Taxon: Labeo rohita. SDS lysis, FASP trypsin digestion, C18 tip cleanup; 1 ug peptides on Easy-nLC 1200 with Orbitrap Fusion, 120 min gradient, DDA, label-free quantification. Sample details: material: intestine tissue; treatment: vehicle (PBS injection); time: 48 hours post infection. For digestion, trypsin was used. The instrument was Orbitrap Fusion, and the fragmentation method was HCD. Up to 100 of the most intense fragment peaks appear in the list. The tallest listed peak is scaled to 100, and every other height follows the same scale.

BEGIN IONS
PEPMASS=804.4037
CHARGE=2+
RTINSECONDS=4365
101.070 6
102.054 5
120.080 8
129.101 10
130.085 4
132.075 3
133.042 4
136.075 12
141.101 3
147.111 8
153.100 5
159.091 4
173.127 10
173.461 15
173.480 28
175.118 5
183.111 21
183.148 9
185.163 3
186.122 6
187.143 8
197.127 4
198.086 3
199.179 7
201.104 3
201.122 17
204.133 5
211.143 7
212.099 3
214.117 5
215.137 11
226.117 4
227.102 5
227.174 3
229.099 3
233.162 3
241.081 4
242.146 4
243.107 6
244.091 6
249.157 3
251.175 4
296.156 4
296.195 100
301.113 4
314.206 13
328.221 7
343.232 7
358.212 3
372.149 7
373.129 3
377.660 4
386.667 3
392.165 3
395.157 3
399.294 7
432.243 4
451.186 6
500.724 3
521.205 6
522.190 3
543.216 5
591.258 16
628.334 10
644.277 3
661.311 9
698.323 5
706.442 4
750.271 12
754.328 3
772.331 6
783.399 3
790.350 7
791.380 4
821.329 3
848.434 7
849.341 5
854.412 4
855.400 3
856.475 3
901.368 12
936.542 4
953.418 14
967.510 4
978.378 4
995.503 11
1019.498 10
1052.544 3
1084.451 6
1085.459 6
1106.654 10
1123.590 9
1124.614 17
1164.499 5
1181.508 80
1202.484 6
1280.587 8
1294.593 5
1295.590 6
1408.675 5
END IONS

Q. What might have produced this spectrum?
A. VTLLPMYENDVEGK, 0.99

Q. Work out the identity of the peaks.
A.
ion	m/z
y(1)	147.111
y(2)	204.133
y(4)	432.243
y(6)	661.311
y(7)	790.350
y(8)	953.418
y(9)	1084.451
y(10)	1181.508
y(10)++	591.258
y(11)	1294.593
b(2)	201.122
b(3)	314.206
y(1)-H2O	129.101
y(1)-NH3	130.085
y(2)-H2O	186.122
y(6)-NH3	644.277
b(2)-H2O	183.111
b(3)-H2O	296.195
a(2)	173.127
internal LP-CO	183.148
internal TL-CO	187.143
internal TL-H2O	197.127
internal LL-CO	199.179
internal PM-CO	201.104
internal LP	211.143
internal TL	215.137
internal LL	227.174
internal PM	229.099
internal EN	244.091
internal TLL	328.221
internal PMY	392.165
internal PMYE	521.205
internal PMYEND	750.271
immonium E	102.054
immonium Y	136.075
y(9) isotope	1085.459
y(11) isotope	1295.590

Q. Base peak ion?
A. m/z: 296.195 | Ion: b(3)-H2O | Description: the first 3 residues (VTL), charge 1+ after loss of water

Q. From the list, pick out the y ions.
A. y1, y2, y4, y6, y7, y8, y9, y10 and y11.

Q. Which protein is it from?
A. Collagen alpha-1(XII) chain (ROHU_016329, A0A498NK49), residues 3284 to 3297; number of other genes with the same peptide: 1.